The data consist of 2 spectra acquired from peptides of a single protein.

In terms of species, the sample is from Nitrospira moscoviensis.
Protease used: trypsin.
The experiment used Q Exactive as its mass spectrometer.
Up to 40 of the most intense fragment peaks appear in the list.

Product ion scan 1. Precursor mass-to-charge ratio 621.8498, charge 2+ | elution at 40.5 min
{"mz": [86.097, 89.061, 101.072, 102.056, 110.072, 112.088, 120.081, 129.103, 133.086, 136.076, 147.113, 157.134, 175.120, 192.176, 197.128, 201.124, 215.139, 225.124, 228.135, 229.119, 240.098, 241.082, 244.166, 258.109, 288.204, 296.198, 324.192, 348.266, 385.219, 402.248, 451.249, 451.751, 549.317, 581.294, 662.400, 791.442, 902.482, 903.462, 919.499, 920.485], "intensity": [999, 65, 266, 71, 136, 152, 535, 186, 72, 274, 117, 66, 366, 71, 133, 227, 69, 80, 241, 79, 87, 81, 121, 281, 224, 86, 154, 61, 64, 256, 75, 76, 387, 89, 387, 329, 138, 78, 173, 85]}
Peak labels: 175.120 y_1 | 288.204 y_2 | 402.248 y_3 | 549.317 y_4 | 662.400 y_5 | 791.442 y_6 | 919.499 y_7 | 225.124 b_2 | 324.192 b_3 | 581.294 b_5 | 385.219 y_3-NH3 | 902.482 y_7-NH3 | 451.249 y_7-H2O++ | 197.128 a_2 | 296.198 a_3 | 228.135 int. VQ | 240.098 int. QE-H2O | 258.109 int. QE | 86.097 imm(L/I) | 101.072 imm(Q) | 102.056 imm(E) | 112.088 imm(R-NH3) | 120.081 imm(F) | 451.751 y_7-H2O++ M+1
Plausible peptides:
1. [-17.0265]-QLVQELFNLR: near certain, 99%

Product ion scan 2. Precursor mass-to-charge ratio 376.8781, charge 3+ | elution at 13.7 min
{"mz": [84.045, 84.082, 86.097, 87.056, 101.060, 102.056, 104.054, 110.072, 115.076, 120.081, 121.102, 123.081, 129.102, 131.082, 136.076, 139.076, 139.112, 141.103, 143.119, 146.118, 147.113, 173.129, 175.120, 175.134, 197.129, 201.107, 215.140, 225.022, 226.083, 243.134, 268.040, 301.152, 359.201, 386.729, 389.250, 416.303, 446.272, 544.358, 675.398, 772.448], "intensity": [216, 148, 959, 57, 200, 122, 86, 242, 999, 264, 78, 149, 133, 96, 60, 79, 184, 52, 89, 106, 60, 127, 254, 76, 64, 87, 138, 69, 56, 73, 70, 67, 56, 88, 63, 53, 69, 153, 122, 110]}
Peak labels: 147.113 y_1 | 416.303 y_3 | 544.358 y_4 | 675.398 y_5 | 772.448 y_6 | 386.729 y_6++ | 243.134 b_2 | 129.102 y_1-H2O | 215.140 a_2 | 84.045 imm(E-H2O) | 84.082 imm(K-NH3) | 86.097 imm(L/I) | 87.056 imm(N) | 102.056 imm(E) | 104.054 imm(M)
Plausible peptides:
1. LENPMQIRK: near certain, 99%

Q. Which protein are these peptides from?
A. Large ribosomal subunit protein uL29 (rpmC, A0A0K2GAK8).

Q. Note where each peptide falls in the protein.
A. QLVQELFNLR (22-31), LENPMQIRK (39-47).

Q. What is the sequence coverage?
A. The covered part amounts to 19 of 72 residues (26%).